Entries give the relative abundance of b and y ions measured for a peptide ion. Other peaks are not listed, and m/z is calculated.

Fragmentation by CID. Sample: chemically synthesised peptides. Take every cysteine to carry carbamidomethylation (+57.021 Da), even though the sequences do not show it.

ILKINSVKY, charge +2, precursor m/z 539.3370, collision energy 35
<pre>
- 182.081 (29) y1
- 227.175 (12) b2
- 234.681 (4) b4^2+
- 248.642 (14) y4^2+
- 310.176 (31) y2
- 355.270 (6) b3
- 362.205 (2) y6^2+
- 384.753 (6) b7^2+
- 409.245 (10) y3
- 426.253 (57) y7^2+
- 448.800 (100) b8^2+
- 468.354 (16) b4
- 482.795 (22) y8^2+
- 496.277 (10) y4
- 582.397 (4) b5
- 610.320 (14) y5
- 669.429 (4) b6
- 723.404 (25) y6
- 768.498 (41) b7
- 851.499 (35) y7
- 896.593 (27) b8
- 964.583 (4) y8
</pre>

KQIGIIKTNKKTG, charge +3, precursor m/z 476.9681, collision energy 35
<pre>
- 177.087 (4) y2
- 257.161 (2) b2
- 305.182 (4) y3
- 324.687 (10) y6^2+
- 370.245 (2) b3
- 388.735 (8) y7^2+
- 427.266 (1) b4
- 433.277 (3) y4
- 441.792 (3) b8^2+
- 445.277 (8) y8^2+
- 498.814 (5) b9^2+
- 501.819 (1) y9^2+
- 530.330 (16) y10^2+
- 540.350 (5) b5
- 547.320 (3) y5
- 562.861 (11) b10^2+
- 586.872 (21) y11^2+
- 626.909 (27) b11^2+
- 648.367 (16) y6
- 650.901 (100) y12^2+
- 653.434 (8) b6
- 776.462 (4) y7
- 781.529 (5) b7
- 996.620 (1) b9
</pre>

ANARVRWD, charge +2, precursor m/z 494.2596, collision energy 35
<pre>
- 186.087 (11) b2
- 256.651 (2) b5^2+
- 257.124 (8) b3
- 320.124 (11) y2
- 334.701 (100) b6^2+
- 366.201 (3) y5^2+
- 401.720 (15) y6^2+
- 413.226 (28) b4
- 427.741 (32) b7^2+
- 458.741 (11) y7^2+
- 476.225 (32) y3
- 512.294 (6) b5
- 575.294 (32) y4
- 668.395 (15) b6
- 731.395 (5) y5
- 802.432 (17) y6
</pre>

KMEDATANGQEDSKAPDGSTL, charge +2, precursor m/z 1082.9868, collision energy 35
<pre>
- 389.185 (3) b3
- 504.212 (21) b4
- 575.249 (6) b5
- 589.283 (57) y6
- 624.291 (3) y12^2+
- 645.767 (1) b12^2+
- 660.320 (30) y7
- 676.297 (7) b6
- 747.334 (12) b7
- 753.330 (2) b14^2+
- 788.415 (16) y8
- 831.384 (3) y17^2+
- 837.375 (1) b16^2+
- 861.377 (12) b8
- 875.447 (70) y9
- 888.898 (1) y18^2+
- 894.889 (100) b17^2+
- 918.399 (5) b9
- 923.400 (3) b18^2+
- 953.419 (3) y19^2+
- 966.916 (8) b19^2+
- 990.474 (16) y10
- 1017.439 (16) b20^2+
- 1018.939 (5) y20^2+
- 1046.457 (12) b10
- 1119.516 (6) y11
- 1175.500 (13) b11
- 1247.575 (2) y12
- 1290.527 (77) b12
- 1304.596 (17) y13
- 1377.559 (10) b13
- 1418.639 (17) y14
- 1489.677 (16) y15
- 1505.654 (32) b14
- 1576.691 (43) b15
- 1590.724 (9) y16
- 1661.761 (28) y17
- 1776.788 (6) y18
- 1788.771 (2) b17
- 1905.831 (2) y19
</pre>

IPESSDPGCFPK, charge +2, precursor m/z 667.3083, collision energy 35
<pre>
- 211.144 (1) b2
- 244.166 (2) y2
- 340.187 (3) b3
- 353.173 (1) y6^2+
- 391.234 (2) y3
- 427.219 (1) b4
- 514.251 (1) b5
- 608.286 (1) y5
- 610.766 (100) y11^2+
- 629.278 (33) b6
- 705.339 (58) y6
- 820.366 (5) y7
- 907.398 (6) y8
- 943.383 (2) b9
- 994.430 (16) y9
- 1090.451 (5) b10
- 1123.472 (12) y10
- 1220.525 (2) y11
</pre>

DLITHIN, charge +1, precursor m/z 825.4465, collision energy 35
<pre>
- 383.204 (7) y3
- 484.251 (12) y4
- 580.309 (39) b5
- 597.336 (5) y5
- 693.393 (100) b6
- 710.420 (5) y6
</pre>

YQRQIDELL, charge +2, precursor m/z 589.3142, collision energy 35
<pre>
- 245.186 (17) y2
- 292.129 (5) b2
- 345.190 (2) b5^2+
- 374.229 (1) y3
- 402.704 (6) b6^2+
- 443.753 (2) y7^2+
- 448.230 (6) b3
- 467.225 (21) b7^2+
- 489.255 (8) y4
- 507.783 (2) y8^2+
- 523.767 (100) b8^2+
- 576.289 (3) b4
- 689.373 (17) b5
- 730.398 (2) y6
- 804.400 (9) b6
- 886.499 (12) y7
- 933.442 (33) b7
- 1046.526 (6) b8
</pre>

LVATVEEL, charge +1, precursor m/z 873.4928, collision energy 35
<pre>
- 385.245 (8) b4
- 390.187 (3) y3
- 484.313 (26) b5
- 489.255 (4) y4
- 590.303 (16) y5
- 613.356 (36) b6
- 661.340 (26) y6
- 742.398 (100) b7
- 760.409 (7) y7
</pre>